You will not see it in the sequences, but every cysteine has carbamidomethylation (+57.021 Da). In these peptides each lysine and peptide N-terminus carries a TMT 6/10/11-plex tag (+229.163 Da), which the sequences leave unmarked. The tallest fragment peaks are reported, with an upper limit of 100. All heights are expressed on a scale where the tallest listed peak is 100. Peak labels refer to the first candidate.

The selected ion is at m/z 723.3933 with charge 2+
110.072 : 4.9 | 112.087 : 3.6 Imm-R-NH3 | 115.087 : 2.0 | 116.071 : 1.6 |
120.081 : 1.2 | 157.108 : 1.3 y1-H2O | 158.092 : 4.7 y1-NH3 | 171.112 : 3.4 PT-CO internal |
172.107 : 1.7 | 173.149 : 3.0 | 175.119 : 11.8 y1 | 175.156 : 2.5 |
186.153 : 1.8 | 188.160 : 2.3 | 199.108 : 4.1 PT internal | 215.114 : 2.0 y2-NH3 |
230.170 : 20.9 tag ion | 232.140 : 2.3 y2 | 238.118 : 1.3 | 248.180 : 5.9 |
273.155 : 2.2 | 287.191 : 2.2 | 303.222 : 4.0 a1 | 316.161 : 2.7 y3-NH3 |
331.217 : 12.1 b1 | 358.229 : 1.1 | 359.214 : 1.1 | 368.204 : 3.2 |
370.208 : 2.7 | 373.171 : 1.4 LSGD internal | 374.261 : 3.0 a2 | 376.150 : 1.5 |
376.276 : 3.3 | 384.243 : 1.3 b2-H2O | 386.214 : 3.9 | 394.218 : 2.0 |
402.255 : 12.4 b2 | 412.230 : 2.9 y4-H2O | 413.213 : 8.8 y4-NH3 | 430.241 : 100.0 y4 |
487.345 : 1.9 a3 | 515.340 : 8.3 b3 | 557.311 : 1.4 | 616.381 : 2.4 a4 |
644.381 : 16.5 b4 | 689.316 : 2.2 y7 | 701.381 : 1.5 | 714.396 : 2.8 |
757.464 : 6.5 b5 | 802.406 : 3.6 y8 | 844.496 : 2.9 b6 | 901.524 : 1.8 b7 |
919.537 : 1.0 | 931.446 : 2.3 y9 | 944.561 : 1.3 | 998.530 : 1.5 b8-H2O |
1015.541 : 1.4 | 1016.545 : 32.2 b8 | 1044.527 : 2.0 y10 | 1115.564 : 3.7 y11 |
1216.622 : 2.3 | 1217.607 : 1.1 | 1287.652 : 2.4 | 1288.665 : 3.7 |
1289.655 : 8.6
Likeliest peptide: TALELSGDPTGR
Probability: 99%
Other contenders: none found
Mods: only the fixed ones | Formula: C58[13C]4H105N16[15N]O22 | Intensity explained: 79% | Taxon: Canis lupus | Precursor neutral mass: 1444.772 Da | Order not shown by the fragments: P9-T10

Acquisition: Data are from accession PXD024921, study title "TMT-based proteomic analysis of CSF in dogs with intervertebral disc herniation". Species: Canis lupus familiaris. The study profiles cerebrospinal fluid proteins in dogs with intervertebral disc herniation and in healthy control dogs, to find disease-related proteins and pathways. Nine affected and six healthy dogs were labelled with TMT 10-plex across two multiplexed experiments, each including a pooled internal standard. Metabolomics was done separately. Experimental condition: material: cerebrospinal fluid; multiplexed groups: intervertebral disc herniation and healthy control, with pooled internal standard. The protease used was trypsin. The mass spectrometer used for acquisition was Q Exactive Plus.